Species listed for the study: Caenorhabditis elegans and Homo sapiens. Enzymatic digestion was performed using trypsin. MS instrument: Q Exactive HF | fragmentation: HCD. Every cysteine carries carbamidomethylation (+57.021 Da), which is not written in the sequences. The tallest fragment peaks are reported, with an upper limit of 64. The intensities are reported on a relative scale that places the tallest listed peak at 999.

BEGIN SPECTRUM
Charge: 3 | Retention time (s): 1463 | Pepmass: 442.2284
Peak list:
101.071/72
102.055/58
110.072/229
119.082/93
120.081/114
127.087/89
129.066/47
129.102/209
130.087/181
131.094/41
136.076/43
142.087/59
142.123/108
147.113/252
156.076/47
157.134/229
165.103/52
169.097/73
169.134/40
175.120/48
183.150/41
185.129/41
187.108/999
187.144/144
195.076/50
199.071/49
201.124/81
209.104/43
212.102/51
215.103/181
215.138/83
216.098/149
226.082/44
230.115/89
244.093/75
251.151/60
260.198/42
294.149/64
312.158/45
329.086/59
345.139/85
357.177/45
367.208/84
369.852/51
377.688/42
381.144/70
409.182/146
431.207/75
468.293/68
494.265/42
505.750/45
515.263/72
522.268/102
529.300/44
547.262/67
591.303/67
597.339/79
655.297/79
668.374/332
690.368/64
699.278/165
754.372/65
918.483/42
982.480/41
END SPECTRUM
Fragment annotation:
147.113  y1+ +K
294.149  y2+ +M[+15.9949]
431.207  y3+ +H
655.297  y5+ +SH
754.372  y6+ +V
377.688  y6++
982.480  y8+ +DI
215.138  b2+ +LT
129.102  y1-H2O+
130.087  y1-NH3+
367.208  y3-CH4SO+
591.303  y5-CH4SO+
690.368  y6-CH4SO+
918.483  y8-CH4SO+
547.262  y9-NH3++
187.144  a2+
345.139  TQD internal
357.177  QDI internal
101.071  imm Q
110.072  imm H
Proposed peptides:
  LTQDIVSHHM[+15.9949]K [near certain]
Theoretical neutral mass: 1323.6605 Da | Bond coverage: 7 of 10 | From protein: 26S proteasome non-ATPase regulatory subunit 2 (rpn-1, Q9GZH5) | Species: Caenorhabditis elegans | Order not shown by the fragments: L1-T2, D4-I5, S7-H8